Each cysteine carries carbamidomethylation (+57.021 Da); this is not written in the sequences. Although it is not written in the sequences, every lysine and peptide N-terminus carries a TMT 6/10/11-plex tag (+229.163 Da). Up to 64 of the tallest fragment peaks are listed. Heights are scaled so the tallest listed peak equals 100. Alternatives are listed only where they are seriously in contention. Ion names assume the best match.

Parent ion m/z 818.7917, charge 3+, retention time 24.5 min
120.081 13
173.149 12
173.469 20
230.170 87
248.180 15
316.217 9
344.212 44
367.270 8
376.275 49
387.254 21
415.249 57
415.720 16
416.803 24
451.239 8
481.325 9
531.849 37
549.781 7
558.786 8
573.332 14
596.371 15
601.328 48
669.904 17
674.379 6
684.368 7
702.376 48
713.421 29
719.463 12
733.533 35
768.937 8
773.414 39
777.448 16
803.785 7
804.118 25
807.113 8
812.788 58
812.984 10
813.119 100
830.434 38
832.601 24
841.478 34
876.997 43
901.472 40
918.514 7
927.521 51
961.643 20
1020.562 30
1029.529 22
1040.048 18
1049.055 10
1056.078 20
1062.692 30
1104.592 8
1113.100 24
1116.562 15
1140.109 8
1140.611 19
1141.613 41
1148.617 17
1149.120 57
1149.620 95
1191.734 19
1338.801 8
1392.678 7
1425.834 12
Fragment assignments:
ion	m/z
y(1)+	376.275
y(2)+	733.533
y(2)++	367.270
y(3)+	832.601
y(3)++	416.803
y(4)+	961.643
y(4)++	481.325
y(5)+	1062.692
y(5)++	531.849
y(6)+	1191.734
y(6)++	596.371
y(7)+	1338.801
y(7)++	669.904
y(8)+	1425.834
y(8)++	713.421
y(9)++	777.448
y(11)++	841.478
y(12)++	876.997
y(13)++	927.521
y(14)++	1020.562
y(15)++	1056.078
b(1)+	344.212
b(2)+	415.249
b(3)+	601.328
b(4)+	702.376
b(5)+	773.414
b(6)+	830.434
b(7)+	901.472
b(8)+	1029.529
b(9)+	1116.562
b(11)+	1392.678
b(15)++	1040.048
y(9)-NH3++	768.937
y(13)-H2O++	918.514
b(4)-H2O+	684.368
a(1)+	316.217
a(2)+	387.254
a(3)+	573.332
a(4)+	674.379
parent-H2O+++	812.788
parent-NH3+++	813.119
immonium F	120.081
whole tag	230.170
Best candidate: NAWTAGAQSFETEVKK (prob. 0.99)
PTMs: only the fixed ones
Formula: C102[13C]12H179N24[15N]3O32
Mass error: +0.4 ppm
Matched intensity: 74%
Cleavages seen: 15 of 15
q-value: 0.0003
Stretches of unproven order: none

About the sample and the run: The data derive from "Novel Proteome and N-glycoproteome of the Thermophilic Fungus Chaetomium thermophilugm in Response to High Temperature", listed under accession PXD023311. The origin of the sample is Thermochaetoides thermophila. Conditions of this sample: strain: CGMCC 3.17990; material: mycelium; medium: CCM medium; time: 3 days growth; temperature: 30, 50 and 55 °C mixed in one TMT set; fraction: 8. The digestion used trypsin. Spectra were acquired by HCD fragmentation; the instrument was Q Exactive Plus.